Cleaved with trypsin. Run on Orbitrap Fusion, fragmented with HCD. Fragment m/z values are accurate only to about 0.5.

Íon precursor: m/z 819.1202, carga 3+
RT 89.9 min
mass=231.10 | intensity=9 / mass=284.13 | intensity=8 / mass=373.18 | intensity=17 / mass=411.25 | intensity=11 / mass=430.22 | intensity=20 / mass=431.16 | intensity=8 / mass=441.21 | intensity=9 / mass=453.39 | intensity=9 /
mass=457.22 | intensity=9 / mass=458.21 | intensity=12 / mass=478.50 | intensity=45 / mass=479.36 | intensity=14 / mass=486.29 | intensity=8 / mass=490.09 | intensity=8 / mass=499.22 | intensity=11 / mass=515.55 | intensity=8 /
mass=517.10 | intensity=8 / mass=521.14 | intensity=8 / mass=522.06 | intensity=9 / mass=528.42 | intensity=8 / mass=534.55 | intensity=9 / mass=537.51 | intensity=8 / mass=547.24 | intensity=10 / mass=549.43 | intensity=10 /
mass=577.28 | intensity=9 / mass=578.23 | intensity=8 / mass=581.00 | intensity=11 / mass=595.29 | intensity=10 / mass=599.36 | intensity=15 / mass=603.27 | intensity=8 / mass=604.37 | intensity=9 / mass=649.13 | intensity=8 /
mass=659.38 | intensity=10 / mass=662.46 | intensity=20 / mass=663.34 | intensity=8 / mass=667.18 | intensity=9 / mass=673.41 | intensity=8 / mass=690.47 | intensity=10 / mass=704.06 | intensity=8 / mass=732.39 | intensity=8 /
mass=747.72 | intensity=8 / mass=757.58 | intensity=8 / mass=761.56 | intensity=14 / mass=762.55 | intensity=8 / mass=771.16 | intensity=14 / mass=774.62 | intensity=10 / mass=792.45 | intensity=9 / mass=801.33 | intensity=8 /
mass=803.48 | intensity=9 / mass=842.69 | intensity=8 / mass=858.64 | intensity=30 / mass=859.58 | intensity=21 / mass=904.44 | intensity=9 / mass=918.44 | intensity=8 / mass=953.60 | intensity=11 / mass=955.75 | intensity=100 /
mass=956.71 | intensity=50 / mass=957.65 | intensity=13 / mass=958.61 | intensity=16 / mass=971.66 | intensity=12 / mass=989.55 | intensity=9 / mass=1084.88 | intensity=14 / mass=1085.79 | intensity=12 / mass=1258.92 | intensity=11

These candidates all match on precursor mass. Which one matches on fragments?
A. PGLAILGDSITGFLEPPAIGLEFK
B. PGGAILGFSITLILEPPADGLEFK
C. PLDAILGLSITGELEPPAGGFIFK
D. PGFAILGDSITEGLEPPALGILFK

Answer: D, PGFAILGDSITEGLEPPALGILFK.

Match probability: 0.99
What each peak is: [(577.28, "y5"), (690.47, "y6"), (761.56, "y7"), (955.75, "y9"), (478.50, "y9++"), (1084.88, "y10"), (373.18, "b4"), (486.29, "b5"), (599.36, "b6"), (971.66, "b10"), (1258.92, "b13"), (953.60, "b10-H2O"), (858.64, "y8 or b9"), (762.55, "y7 isotope"), (956.71, "y9 isotope"), (1085.79, "y10 isotope")]